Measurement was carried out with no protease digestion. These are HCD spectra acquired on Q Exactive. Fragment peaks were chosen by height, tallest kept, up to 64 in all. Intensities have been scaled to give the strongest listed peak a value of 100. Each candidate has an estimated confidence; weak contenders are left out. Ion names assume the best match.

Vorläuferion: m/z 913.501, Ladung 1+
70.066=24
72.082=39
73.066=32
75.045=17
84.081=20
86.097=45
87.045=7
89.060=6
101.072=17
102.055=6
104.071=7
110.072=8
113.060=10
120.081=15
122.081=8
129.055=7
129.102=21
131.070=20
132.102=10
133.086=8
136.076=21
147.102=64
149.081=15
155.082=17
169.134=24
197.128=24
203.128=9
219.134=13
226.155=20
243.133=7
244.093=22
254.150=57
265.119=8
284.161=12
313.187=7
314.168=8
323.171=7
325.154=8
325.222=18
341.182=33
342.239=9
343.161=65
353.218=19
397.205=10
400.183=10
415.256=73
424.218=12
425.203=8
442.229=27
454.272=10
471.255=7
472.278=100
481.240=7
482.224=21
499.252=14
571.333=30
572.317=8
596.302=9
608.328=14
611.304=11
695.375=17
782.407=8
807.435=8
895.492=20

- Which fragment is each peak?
  132.102: y1 +L
219.134: y2 +S
415.256: y4 +PV
472.278: y5 +G
244.093: b2 +QD
343.161: b3 +V
442.229: b4 +V
499.252: b5 +G
596.302: b6 +P
695.375: b7 +V
782.407: b8 +S
424.218: b4-H2O
425.203: b4-NH3
481.240: b5-H2O
482.224: b5-NH3
101.072: a1
471.255: a5
895.492: p-H2O
155.082: int. GP
169.134: int. PV-CO
197.128: int. PV
254.150: int. VGP
284.161: int. PVS
341.182: int. GPVS
353.218: int. VVGP
70.066: imm. P
72.082: imm. V
86.097: imm. L/I

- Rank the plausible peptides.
  QDVVGPVSL (prob. 99%)

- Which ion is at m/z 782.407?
  The ion b8 accounts for m/z 782.407: the first 8 residues (QDVVGPVS), charge 1+.

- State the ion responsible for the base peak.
  The signal at m/z 472.278 corresponds to y5, namely the last 5 residues (GPVSL), charge 1+.

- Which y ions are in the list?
  y1, y2, y4 and y5.